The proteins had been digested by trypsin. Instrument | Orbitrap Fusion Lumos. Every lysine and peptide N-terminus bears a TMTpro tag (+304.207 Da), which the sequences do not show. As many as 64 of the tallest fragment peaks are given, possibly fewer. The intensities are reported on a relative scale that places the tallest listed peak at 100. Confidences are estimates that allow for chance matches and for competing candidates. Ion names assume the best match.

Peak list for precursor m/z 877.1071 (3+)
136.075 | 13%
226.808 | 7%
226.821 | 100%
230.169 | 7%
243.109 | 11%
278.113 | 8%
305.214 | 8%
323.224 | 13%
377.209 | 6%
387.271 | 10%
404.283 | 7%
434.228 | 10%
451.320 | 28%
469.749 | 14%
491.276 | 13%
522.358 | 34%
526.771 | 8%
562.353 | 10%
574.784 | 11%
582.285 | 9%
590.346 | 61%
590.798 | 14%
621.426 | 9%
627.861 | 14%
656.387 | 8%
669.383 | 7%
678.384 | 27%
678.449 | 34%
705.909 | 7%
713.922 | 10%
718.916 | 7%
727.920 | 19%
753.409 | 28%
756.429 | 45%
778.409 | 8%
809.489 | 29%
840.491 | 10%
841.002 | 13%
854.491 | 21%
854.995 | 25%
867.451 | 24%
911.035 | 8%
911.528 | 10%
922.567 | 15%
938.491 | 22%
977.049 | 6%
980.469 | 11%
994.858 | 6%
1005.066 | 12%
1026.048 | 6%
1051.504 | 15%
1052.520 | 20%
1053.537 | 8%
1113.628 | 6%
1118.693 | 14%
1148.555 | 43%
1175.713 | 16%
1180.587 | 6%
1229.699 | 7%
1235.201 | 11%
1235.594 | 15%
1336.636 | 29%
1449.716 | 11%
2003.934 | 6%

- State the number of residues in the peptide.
  The peptide has 21 residues.

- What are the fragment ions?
  387.271	y3 +LVR
778.409	y6 +EFD
980.469	y8 +SD
1051.504	y9 +A
1148.555	y10 +P
574.784	y10++
1235.594	y11 +S
1336.636	y12 +T
1449.716	y13 +L
491.276	b2 +EG
590.346	b3 +V
753.409	b4 +Y
867.451	b5 +N
938.491	b6 +A
1052.520	b7 +N
1180.587	b8 +Q
562.353	a3
136.075	immonium Y
305.214	intact tag

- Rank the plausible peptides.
  EGVYNANQLTSPASDEFDLVR, probability 99%

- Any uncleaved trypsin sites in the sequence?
  No.

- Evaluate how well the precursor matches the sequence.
  Theoretical m/z = 877.1070, thus error = +0.1 ppm.